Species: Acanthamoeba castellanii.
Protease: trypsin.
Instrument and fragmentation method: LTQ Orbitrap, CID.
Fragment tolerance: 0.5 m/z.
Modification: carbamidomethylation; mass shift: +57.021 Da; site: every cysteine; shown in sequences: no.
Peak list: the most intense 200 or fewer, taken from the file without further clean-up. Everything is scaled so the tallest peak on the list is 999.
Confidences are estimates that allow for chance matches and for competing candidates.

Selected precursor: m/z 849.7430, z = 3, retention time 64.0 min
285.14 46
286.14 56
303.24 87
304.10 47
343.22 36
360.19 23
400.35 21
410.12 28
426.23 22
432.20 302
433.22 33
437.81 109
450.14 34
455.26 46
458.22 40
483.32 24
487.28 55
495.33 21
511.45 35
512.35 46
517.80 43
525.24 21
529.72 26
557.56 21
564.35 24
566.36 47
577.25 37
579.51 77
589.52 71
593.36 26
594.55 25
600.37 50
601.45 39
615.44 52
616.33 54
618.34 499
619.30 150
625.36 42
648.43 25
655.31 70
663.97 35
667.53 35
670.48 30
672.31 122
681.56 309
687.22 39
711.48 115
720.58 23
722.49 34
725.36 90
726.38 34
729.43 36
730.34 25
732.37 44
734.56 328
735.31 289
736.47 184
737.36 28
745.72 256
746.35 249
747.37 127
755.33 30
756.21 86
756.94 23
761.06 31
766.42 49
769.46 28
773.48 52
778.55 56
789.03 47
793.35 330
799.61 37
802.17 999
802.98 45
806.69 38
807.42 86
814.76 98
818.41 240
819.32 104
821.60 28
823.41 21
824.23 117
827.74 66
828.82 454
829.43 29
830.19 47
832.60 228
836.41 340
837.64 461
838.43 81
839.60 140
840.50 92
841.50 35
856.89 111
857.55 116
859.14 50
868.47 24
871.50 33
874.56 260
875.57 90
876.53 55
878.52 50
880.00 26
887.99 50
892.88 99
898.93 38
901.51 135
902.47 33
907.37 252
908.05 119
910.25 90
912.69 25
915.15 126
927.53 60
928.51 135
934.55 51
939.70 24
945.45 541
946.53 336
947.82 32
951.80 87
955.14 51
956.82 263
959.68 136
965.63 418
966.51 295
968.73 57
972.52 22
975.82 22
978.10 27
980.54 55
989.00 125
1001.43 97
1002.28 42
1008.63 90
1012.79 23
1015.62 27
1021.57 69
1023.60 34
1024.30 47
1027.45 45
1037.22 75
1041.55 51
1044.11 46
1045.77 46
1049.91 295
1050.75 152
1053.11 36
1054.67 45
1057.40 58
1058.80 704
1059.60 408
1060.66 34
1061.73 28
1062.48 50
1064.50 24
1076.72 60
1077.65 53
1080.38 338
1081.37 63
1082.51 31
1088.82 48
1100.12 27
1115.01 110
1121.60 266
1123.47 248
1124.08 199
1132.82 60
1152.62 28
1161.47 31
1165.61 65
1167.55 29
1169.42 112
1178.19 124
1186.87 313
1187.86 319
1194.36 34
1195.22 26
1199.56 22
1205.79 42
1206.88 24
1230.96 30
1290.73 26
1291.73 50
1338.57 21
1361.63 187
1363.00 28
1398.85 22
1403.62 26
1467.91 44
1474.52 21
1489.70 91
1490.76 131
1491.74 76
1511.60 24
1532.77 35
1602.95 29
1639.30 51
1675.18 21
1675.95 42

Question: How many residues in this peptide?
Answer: 21 amino acid residues.

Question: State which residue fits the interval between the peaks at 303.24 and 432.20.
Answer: The gap comes to 128.96. The residue that fits is glutamate (E), residue mass 129.04.

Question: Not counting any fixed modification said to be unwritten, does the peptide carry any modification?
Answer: None.

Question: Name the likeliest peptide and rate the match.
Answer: HFDTAYTPFPLAQIAQQWEQR
Estimated confidence: 0.90

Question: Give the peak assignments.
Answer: [(303.24, "y2"), (432.20, "y3"), (618.34, "y4"), (746.35, "y5"), (874.56, "y6"), (437.81, "y6(2+)"), (945.45, "y7"), (1467.91, "y12"), (734.56, "y12(2+)"), (856.89, "y14(2+)"), (907.37, "y15(2+)"), (989.00, "y16(2+)"), (735.31, "b6"), (836.41, "b7"), (1080.38, "b9"), (1290.73, "b11"), (1361.63, "b12"), (681.56, "b12(2+)"), (1489.70, "b13"), (745.72, "b13(2+)"), (1602.95, "b14"), (802.17, "b14(2+)"), (837.64, "b15(2+)"), (901.51, "b16(2+)"), (965.63, "b17(2+)"), (928.51, "y7-NH3"), (818.41, "b7-H2O"), (672.31, "b12-H2O(2+)"), (1178.19, "b20-H2O(2+)"), (1058.80, "b18(2+) or y8"), (1186.87, "y9 or b20(2+)"), (433.22, "y3 13C"), (619.30, "y4 13C"), (747.37, "y5 13C"), (819.32, "b7-H2O 13C"), (875.57, "y6 13C"), (946.53, "y7 13C"), (1081.37, "b9 13C")]

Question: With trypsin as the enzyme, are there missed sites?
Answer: Missed cleavages: none.